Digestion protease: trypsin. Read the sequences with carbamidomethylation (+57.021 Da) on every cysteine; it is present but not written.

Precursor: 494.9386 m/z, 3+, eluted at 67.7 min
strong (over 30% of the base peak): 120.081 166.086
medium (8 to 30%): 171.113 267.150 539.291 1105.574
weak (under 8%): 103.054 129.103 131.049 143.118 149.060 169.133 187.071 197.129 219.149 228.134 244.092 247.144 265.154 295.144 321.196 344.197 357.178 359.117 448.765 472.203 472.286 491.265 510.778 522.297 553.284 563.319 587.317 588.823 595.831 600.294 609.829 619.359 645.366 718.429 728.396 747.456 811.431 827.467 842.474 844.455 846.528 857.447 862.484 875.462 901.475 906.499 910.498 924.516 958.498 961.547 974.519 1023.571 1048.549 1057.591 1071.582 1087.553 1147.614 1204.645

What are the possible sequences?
{"LGGEDKKPVFFVF": "firm"}

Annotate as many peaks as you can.
y1 166.086, y2 265.154, b2 171.113, b3 228.134, b4 357.178, b5 472.203, b6 600.294, b7 728.396, b9 924.516, b10 1071.582, b11²⁺ 609.829, y2-H2O 247.144, b9-H2O 906.499, a2 143.118, internal PV-CO 169.133, internal GE 187.071, internal PV 197.129, internal GGE 244.092, internal FF-CO 267.150, internal FF 295.144, internal PVF 344.197, internal GGED 359.117, internal PVFF 491.265, imm(F) 120.081

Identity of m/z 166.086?
The peak at m/z 166.086 belongs to y1, i.e. the last residue (F), charge 1+.

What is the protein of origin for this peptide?
Fructose-bisphosphate aldolase (SMACR_08213, A0A8S8ZDL3), residues 255 to 267.